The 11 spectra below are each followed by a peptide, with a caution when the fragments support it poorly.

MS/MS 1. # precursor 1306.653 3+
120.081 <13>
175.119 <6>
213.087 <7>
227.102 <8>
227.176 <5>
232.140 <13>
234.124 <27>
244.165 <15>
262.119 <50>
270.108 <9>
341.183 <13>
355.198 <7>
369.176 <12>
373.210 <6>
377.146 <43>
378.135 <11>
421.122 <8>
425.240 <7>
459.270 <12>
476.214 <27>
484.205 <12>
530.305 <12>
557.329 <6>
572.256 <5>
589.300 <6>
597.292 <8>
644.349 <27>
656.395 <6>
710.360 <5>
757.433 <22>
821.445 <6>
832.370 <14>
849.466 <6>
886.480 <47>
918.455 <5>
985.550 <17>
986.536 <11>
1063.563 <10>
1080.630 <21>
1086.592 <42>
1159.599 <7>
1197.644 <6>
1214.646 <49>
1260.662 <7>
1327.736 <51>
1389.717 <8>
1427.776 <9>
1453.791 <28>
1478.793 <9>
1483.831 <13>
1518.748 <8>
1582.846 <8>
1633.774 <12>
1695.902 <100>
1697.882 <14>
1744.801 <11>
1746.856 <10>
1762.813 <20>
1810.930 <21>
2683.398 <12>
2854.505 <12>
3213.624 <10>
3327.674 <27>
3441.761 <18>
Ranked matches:
  NFDVLDEETGLADRGTFIIDPDGVIQTVEINAGGIGR isolated at M+1 [0.80]
  other [0.20]
Labelled peaks:
  1695.902 y17
  1327.736 y13
  262.119 b2
  1214.646 y12
  886.480 y9
  377.146 b3
  1086.592 y11
  476.214 b4
  644.349 y7
  234.124 a2
  757.433 y8
  1810.930 y18
  3441.761 y33
  985.550 y10
  232.140 y2
  120.081 imm(F)
  1483.831 y15
  2854.505 y28
  369.176 internal-PDGV
  530.305 y6
  459.270 y5
  3213.624 y31
  270.108 internal-PDG
  1427.776 y28^2
  213.087 internal-DP
  589.300 b5
  175.119 y1
  227.176 internal-II

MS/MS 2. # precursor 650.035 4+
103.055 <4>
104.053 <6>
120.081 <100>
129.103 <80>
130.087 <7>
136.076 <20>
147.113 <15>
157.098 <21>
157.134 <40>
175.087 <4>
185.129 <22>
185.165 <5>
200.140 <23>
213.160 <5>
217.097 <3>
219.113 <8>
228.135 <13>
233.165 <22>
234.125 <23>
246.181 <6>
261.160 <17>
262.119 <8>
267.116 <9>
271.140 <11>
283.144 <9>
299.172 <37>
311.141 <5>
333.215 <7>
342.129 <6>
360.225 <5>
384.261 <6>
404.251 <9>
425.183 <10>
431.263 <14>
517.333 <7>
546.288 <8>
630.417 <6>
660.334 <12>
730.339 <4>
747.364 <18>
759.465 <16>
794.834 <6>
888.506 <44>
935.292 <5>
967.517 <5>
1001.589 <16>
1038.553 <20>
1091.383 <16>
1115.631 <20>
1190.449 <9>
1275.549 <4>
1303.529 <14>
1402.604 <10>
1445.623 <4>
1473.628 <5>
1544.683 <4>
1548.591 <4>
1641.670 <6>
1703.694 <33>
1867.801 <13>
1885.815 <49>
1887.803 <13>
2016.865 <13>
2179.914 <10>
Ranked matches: no reliable match

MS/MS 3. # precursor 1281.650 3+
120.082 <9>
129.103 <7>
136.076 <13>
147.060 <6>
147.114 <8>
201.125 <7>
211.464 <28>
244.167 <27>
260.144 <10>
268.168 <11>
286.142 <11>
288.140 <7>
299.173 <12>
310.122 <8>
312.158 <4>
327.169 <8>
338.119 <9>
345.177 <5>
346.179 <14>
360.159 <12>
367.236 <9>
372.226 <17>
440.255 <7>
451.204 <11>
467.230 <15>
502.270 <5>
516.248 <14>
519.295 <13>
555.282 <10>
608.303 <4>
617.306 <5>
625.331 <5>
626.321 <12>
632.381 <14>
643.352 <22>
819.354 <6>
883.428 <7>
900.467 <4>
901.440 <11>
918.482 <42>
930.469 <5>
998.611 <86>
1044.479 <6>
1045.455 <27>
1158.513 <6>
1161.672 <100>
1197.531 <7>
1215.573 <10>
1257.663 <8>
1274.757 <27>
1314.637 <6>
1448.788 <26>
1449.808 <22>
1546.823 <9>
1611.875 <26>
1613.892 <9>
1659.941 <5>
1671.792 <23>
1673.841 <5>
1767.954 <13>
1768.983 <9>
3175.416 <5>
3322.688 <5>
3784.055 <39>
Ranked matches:
  SGTVLNAFQPELSN[+0.9840]GSLMDIGVYC[+71.0371]IYPAVVLFGAPK [0.85]
  other [0.15]
Source protein: scyllo-inositol 2-dehydrogenase (NADP(+)) IolU (iolU, O05265)
Labelled peaks:
  1161.672 y11
  998.611 y10
  918.482 b9
  1274.757 y12
  244.167 y2
  1448.788 y13
  1611.875 y14
  643.352 b7
  372.226 y4
  632.381 y6
  136.076 imm(Y)
  1767.954 y16
  519.295 y5
  360.159 internal-LMD
  299.173 internal-LNA
  626.321 b7-NH3
  268.168 internal-PAV
  286.142 internal-DIG
  451.204 internal-YC[+71.0371]I
  901.440 b9-NH3
  260.144 internal-C[+71.0371]I-CO
  555.282 b6-NH3
  120.082 imm(F)
  338.119 internal-YC[+71.0371]
  367.236 internal-PAVV
  1257.663 b12
  327.169 b4-H2O
  147.114 y1
  310.122 internal-YC[+71.0371]-CO
  201.125 internal-TV
  288.140 internal-C[+71.0371]I
  129.103 y1-H2O
  440.255 b5-H2O
  625.331 b7-H2O
  502.270 y5-NH3
  345.177 b4
  900.467 b9-H2O

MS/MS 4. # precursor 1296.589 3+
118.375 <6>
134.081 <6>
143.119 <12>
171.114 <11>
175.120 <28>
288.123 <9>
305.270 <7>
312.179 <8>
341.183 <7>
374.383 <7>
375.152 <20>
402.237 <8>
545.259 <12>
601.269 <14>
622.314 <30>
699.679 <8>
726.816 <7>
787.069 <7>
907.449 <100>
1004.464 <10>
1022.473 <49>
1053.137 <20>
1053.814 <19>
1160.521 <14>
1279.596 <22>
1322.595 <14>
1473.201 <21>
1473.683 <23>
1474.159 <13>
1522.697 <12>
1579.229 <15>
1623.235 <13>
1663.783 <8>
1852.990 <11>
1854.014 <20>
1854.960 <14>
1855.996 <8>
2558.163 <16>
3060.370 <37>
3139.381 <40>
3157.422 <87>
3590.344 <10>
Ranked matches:
  GLSTADVSPNGIMSPFDESMTSLN[Deamidated]LYHDGIDFYHR [0.75]
  other [0.25]
Labelled peaks:
  907.449 y7
  3157.422 y27
  1022.473 y8
  3139.381 y27-H2O
  3060.370 y26
  622.314 y4
  175.120 y1
  1473.683 y25^2
  375.152 internal-STAD
  2558.163 y21
  1579.229 y27^2
  1322.595 y10
  545.259 b6
  143.119 a2
  171.114 b2
  1004.464 y8-H2O
  288.123 internal-TAD
  1663.783 y13
  312.179 y2
  341.183 b4-H2O

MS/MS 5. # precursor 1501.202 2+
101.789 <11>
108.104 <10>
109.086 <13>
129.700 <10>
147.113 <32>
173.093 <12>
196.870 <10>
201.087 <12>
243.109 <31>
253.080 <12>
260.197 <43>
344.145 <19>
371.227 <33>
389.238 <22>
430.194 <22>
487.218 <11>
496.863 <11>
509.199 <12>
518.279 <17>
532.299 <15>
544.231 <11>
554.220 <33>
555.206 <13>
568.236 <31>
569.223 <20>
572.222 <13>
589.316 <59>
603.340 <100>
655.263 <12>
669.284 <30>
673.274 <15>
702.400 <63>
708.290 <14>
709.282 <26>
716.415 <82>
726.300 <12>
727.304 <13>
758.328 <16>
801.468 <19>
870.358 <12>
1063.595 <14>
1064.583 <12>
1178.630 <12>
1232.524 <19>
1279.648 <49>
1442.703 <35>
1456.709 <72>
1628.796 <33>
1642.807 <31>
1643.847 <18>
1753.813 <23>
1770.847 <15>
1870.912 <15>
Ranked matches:
  EAAGNETAEQMVQSVYDD[Methyl]FTVIAEELK [0.30]
  other [0.70]
Labelled peaks:
  1456.709 y12
  702.400 y6
  589.316 y5
  260.197 y2
  371.227 y3-H2O
  554.220 b6-H2O
  147.113 y1
  243.109 internal-AGN
  1642.807 y14
  430.194 internal-TAEQ
  389.238 y3
  801.468 y7
  518.279 y4
  1770.847 y15
  673.274 b7
  572.222 b6
  555.206 b6-NH3
  726.300 b8-H2O
  201.087 b2
  655.263 b7-H2O
  173.093 a2
  1178.630 y10
  544.231 a6

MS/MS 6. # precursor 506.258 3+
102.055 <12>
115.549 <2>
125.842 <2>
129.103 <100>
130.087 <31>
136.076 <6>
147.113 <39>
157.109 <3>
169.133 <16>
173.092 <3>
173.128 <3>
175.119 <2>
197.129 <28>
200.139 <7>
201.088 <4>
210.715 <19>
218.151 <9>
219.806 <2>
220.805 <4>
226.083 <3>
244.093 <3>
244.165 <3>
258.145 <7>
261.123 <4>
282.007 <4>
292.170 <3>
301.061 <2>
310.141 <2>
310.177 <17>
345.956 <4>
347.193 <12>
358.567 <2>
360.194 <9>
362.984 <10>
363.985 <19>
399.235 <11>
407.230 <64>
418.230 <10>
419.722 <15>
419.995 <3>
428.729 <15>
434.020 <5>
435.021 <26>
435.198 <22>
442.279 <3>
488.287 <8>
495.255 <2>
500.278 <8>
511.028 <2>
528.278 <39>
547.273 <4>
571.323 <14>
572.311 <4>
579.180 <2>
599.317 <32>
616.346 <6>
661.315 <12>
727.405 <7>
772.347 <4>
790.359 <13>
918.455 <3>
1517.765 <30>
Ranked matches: none found

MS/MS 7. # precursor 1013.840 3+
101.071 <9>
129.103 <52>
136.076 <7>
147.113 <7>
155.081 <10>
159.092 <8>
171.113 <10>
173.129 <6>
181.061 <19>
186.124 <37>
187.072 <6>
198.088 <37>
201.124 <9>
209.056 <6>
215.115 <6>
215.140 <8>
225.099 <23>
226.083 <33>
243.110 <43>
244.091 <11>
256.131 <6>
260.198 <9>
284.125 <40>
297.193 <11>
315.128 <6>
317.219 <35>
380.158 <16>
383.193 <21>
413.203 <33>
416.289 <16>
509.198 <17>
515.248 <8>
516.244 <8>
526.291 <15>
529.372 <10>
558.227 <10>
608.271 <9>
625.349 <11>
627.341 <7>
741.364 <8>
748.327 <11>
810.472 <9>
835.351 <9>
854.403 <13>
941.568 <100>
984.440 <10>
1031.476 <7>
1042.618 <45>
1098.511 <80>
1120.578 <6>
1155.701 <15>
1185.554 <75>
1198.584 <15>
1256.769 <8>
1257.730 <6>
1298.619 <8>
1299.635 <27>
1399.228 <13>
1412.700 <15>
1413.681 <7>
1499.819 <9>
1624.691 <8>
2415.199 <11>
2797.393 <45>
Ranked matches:
  QNPGEVC[+71.0371]PAKWEEGGETLTPSLDLVGKI isolated at M+1 [0.80]
  other [0.20]
Labelled peaks:
  941.568 y9
  1042.618 y10
  243.110 b2
  284.125 internal-PGE
  317.219 y3
  226.083 b2-NH3
  413.203 internal-PSLD
  225.099 b2-H2O
  383.193 internal-PGEV
  509.198 b5-NH3
  416.289 y4
  380.158 b4-NH3
  1155.701 y11
  526.291 internal-PSLDL
  297.193 internal-PAK
  529.372 y5
  260.198 y2
  608.271 b6-NH3
  101.071 a1
  159.092 imm(W)
  741.364 internal-PAKWEE
  215.115 a2

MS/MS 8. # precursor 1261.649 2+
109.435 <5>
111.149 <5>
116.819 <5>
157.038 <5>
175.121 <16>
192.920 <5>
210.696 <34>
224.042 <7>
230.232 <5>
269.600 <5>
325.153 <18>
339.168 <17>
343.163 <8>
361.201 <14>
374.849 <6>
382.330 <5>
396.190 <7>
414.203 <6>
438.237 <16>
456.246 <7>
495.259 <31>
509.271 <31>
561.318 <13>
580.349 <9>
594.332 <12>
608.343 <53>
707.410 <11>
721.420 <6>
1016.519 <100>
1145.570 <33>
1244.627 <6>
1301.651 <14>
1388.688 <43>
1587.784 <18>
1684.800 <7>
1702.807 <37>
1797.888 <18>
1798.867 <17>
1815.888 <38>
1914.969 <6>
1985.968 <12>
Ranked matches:
  VLD[Dehydrated]GAVAVLDAQSGVEPQTETVWR [0.75]
  other [0.25]
Labelled peaks:
  1016.519 y8
  608.343 b7
  1388.688 y12
  1815.888 y16
  1702.807 y15
  1145.570 y9
  1797.888 y16-H2O
  325.153 internal-D[Dehydrated]GAV
  1587.784 y14
  1798.867 y16-NH3
  339.168 internal-LD[Dehydrated]GA
  175.121 y1
  438.237 b5
  361.201 y2
  1301.651 y11
  561.318 y4
  707.410 b8
  580.349 a7
  1684.800 y15-H2O
  1244.627 y10
  1914.969 y17

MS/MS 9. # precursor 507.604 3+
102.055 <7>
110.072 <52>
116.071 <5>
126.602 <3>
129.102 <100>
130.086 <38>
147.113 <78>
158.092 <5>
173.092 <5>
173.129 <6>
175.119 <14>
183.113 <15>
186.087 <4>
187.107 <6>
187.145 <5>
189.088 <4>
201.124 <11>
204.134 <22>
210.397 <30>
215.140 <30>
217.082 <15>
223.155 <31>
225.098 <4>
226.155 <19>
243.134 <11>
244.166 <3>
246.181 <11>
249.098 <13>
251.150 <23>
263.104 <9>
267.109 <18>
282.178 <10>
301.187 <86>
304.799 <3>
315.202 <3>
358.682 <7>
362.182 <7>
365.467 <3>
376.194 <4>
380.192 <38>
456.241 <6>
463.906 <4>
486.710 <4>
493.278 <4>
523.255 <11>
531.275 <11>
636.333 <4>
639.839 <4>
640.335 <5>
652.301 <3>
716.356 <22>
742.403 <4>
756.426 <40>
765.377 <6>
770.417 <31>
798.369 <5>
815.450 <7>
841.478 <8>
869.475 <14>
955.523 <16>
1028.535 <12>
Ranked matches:
  IEHIE[Methyl]EPKTEPGK [0.80]
  IEHIEE[Methyl]PKTEPGK [0.10]
Source protein: (R,R)-butanediol dehydrogenase (bdhA, O34788)
Labelled peaks (top candidate):
  129.102 y1-H2O
  301.187 y3
  147.113 y1
  110.072 imm(H)
  756.426 y7
  130.086 y1-NH3
  380.192 b3
  223.155 internal-HI-CO
  215.140 a2
  251.150 internal-HI
  204.134 y2
  226.155 internal-PK
  267.109 internal-EH
  249.098 internal-EH-H2O
  1028.535 y9
  531.275 y5
  243.134 b2
  523.255 internal-EHIE[Methyl]
  362.182 b3-H2O
  102.055 imm(E)
  765.377 b6
  187.107 y2-NH3
  640.335 y11^2 13C
  639.839 y11^2
  493.278 b4
  636.333 b5

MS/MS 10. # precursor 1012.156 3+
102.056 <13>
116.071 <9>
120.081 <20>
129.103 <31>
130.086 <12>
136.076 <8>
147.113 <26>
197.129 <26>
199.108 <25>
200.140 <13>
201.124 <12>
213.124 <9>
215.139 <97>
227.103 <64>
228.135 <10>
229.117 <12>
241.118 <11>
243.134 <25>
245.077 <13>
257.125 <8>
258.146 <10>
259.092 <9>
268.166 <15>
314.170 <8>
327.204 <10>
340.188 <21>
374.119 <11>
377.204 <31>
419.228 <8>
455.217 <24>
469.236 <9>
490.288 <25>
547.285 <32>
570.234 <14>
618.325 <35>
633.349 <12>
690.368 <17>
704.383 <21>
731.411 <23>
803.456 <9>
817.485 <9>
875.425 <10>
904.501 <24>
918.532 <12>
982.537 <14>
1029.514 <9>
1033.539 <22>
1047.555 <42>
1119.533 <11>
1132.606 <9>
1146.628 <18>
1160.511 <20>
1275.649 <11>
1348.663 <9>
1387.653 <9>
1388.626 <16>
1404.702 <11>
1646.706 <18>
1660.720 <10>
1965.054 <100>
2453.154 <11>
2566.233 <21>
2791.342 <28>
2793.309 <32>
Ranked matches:
  ELPELDDEFAKDIDEEVE[Methyl]TLAELTEK [0.50]
  ELPELDDEFAKDIDE[Methyl]EVETLAELTEK [0.10]
  ELPELDDEFAKDIDEE[Methyl]VETLAELTEK [0.10]
  ELPELDDEFAKDIDEEVETLAE[Methyl]LTEK [0.10]
  other [0.20]
Source protein: Trigger factor (tig, P80698)
Labelled peaks (top candidate):
  215.139 a2
  1047.555 y9
  377.204 y3
  129.103 y1-H2O
  147.113 y1
  243.134 b2
  490.288 y4
  904.501 y8
  455.217 internal-PELD
  2566.233 y22
  340.188 b3
  120.081 imm(F)
  1146.628 y10
  690.368 y6
  102.056 a1
  130.086 y1-NH3
  374.119 internal-DEE
  2453.154 y21
  1404.702 y12
  258.146 y2-H2O
  803.456 y7
  469.236 b4
  1387.653 y24-H2O^2
  314.170 internal-LAE

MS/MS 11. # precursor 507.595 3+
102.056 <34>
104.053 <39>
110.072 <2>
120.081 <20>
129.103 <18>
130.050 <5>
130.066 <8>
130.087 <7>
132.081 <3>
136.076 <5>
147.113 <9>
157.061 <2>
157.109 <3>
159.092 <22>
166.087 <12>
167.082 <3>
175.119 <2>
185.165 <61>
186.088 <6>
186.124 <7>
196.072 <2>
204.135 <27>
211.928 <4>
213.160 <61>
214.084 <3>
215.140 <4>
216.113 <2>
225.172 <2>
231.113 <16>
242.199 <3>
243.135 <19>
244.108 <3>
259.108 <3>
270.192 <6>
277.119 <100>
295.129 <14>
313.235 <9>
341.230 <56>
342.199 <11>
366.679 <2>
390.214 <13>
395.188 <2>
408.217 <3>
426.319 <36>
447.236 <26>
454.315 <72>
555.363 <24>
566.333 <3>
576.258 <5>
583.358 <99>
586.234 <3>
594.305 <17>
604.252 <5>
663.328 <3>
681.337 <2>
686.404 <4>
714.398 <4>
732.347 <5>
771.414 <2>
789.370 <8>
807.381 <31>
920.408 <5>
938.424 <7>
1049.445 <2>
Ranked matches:
  RLAIEMGS[Dehydrated]SFGWGK [0.80]
  RLAIEMGSS[Dehydrated]FGWGK [0.10]
Source protein: Transketolase (tkt, P45694)
Labelled peaks (top candidate):
  583.358 b5
  454.315 b4
  341.230 b3
  104.053 imm(M)
  426.319 a4
  102.056 imm(E)
  807.381 y8
  204.135 y2
  447.236 y4
  555.363 a5
  159.092 imm(W)
  120.081 imm(F)
  243.135 internal-IE
  129.103 y1-H2O
  594.305 y5
  390.214 y3
  147.113 y1
  313.235 a3
  789.370 y8-H2O
  186.124 y2-H2O
  130.087 y1-NH3
  938.424 y9
  270.192 b2
  920.408 y9-H2O
  732.347 y7-H2O
  215.140 internal-IE-CO
  714.398 b6
  686.404 a6
  214.084 internal-GS[Dehydrated]S
  566.333 b5-NH3
  244.108 internal-GW
  663.328 y6-H2O
  242.199 a2
  1049.445 y10-H2O
  196.072 internal-GS[Dehydrated]S-H2O
  216.113 internal-GW-CO
  366.679 y7-H2O^2
  157.061 internal-S[Dehydrated]S
  395.188 y8-H2O^2
  681.337 y6
  771.414 b7

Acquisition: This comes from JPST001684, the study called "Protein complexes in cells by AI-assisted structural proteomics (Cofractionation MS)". The material is from Bacillus subtilis subsp. subtilis str. 168. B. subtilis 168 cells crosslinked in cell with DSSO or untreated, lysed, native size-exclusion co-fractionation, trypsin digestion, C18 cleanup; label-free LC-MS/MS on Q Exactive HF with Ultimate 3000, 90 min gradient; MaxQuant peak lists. Digest: trypsin.